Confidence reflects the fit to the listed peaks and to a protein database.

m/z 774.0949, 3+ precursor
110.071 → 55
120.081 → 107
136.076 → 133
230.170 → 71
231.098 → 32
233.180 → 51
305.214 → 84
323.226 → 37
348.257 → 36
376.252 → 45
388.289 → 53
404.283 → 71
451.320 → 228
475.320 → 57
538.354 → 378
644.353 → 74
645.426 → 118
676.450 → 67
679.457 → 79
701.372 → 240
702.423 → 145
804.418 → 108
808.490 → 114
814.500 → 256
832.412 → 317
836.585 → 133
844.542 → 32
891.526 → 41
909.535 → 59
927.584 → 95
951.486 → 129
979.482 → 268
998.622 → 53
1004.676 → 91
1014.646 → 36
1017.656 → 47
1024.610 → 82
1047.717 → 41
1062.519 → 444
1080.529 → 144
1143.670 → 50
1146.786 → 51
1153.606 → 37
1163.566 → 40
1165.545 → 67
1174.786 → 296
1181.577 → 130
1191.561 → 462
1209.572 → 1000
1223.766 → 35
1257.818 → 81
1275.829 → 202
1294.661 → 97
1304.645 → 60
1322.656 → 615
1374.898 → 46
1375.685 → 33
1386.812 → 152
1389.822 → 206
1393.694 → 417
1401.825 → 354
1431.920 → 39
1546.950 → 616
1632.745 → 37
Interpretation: (tmtpro)-AHMGMFTELAILYSK(tmtpro) - 99%
Modifications: a TMTpro tag on the N-terminus and a TMTpro tag on K15 | Error: +0.5 ppm | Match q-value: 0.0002 | Protein match: Clathrin heavy chain 1 (Cltc, P11442) | Location: 1312-1326 | Taxon: Rattus norvegicus | Measured neutral mass: 2319.263 Da | Residues whose order the peaks leave open: H2-M3, L12-Y13
What each peak is: 1209.572 = b8, 1322.656 = b9, 1191.561 = b8-H2O, 1062.519 = b7-H2O, 1393.694 = b10, 538.354 = y2, 832.412 = b5, 979.482 = b6, 814.500 = y4, 701.372 = b4, 451.320 = y1, 1080.529 = b7, 136.076 = Y immonium, 1181.577 = a8, 951.486 = a6, 804.418 = a5, 120.081 = F immonium, 1294.661 = a9, 927.584 = y5, 305.214 = tag ion, 644.353 = b3, 1304.645 = b9-H2O, 110.071 = H immonium, 998.622 = y6, 376.252 = b1, 348.257 = a1, 1375.685 = b10-H2O, 231.098 = internal-TE

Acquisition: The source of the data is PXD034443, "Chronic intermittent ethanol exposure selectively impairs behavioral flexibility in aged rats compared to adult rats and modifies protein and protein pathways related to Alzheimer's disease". Sample: Rattus norvegicus. Sample conditions: material: hippocampus; time: aged (70 weeks old at start); tmt mix: ethanol gavage and water gavage rats; fraction: 22. Protein digestion was performed with trypsin. The experiment used Q Exactive HF as its mass spectrometer.